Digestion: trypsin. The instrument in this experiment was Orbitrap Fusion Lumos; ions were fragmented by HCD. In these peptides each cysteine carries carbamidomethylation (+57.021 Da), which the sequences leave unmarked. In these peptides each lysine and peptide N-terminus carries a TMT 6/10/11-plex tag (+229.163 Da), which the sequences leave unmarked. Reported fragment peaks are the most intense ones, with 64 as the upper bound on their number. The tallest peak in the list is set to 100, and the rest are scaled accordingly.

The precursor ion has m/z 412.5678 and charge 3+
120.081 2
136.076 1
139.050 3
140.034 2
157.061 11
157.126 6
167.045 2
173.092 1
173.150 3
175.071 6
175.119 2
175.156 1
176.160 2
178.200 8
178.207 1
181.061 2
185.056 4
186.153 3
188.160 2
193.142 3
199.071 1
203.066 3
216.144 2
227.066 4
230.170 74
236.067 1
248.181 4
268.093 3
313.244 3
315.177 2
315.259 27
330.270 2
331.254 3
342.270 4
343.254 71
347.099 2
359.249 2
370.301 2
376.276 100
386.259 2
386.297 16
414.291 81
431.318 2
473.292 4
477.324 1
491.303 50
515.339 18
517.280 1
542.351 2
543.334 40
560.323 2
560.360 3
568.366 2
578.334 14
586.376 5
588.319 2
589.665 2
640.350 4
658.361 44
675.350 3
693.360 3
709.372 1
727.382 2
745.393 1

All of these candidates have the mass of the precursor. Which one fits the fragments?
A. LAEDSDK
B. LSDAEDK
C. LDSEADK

A

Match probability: 99%
Fragment ions: int. DS-CO (175.07), int. DS-H2O (185.06), int. DS (203.07), intact tag (230.17), a1 (315.26), b1 (343.25), y1-NH3 (359.25), y1 (376.28), a2 (386.30), b2 (414.29), y2-H2O (473.29), y2 (491.30), a3 (515.34), b3 (543.33), y3-H2O (560.32), y3 (578.33), b4-H2O (640.35), b4 (658.36), y4-H2O (675.35), y4 (693.36), b5-H2O (727.38), b5 (745.39)